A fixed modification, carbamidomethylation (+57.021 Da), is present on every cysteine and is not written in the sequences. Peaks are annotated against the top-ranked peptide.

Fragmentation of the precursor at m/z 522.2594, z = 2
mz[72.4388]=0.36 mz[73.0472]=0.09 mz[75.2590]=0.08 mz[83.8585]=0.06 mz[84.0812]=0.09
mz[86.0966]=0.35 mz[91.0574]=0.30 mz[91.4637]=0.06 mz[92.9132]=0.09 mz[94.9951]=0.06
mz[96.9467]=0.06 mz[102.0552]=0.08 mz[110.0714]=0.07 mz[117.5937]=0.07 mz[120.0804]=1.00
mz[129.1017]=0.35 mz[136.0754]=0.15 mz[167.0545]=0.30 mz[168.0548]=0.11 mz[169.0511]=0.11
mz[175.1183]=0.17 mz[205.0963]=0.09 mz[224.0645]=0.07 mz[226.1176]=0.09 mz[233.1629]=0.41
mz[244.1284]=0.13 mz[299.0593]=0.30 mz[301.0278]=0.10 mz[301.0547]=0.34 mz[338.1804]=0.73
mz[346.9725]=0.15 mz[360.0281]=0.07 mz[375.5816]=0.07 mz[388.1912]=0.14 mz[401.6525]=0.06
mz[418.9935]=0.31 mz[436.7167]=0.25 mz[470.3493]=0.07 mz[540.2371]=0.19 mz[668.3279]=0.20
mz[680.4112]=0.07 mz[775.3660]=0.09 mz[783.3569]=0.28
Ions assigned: y1 (175.1183), y2 (338.1804), y4 (540.2371), y5 (668.3279), y6 (783.3569), b4-NH3(2+) (244.1284), a2 (233.1629), K-NH3 immonium (84.0812), L/I immonium (86.0966), F immonium (120.0804), Y immonium (136.0754)
Best hit: FLDKSDYR
Match probability: 99%
Not ruled out: none
Chemical formula: C47H70N12O15
Explained intensity: 45%
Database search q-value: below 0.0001
Observed mass: 1042.504 Da

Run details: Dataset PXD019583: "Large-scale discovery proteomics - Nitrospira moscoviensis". Material from Nitrospira moscoviensis was analysed. Recorded for this sample: run type: fraction series; strain: M-1; genome: NZ_CP011801.1; material: cells; medium: NOB mineral salts medium with nitrite; setting: membrane bioreactor, steady state; extract: soluble protein fraction, high pH reversed-phase fractionated; fraction: high pH fraction 8. Digestion: trypsin. Instrument = Q Exactive.